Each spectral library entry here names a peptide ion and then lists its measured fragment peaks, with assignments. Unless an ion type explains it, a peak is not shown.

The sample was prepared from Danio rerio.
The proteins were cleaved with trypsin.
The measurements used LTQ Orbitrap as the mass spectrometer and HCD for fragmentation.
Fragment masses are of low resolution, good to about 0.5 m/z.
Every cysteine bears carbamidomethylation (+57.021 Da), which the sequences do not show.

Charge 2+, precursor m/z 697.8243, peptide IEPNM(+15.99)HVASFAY
120.3:16.9 Imm-F
136.2:24.6 Imm-Y
182.1:70.6 y1
215.2:100.0 a2
243.2:68.9 b2
253.2:52.1 y2
576.9:42.4 y10++
689.1:13.6 precursor-H2O++
777.3:5.7 y7-NH3
794.3:5.8 y7
837.4:12.9 b7
1124.5:7.6 b10-H2O
1142.6:7.7 b10
1152.5:67.0 y10
1153.5:26.2 y10 M+1
1213.5:8.0 b11
Probability: 90%
Also possible: IEP(+15.99)NMHVASFAY (confidence 5%)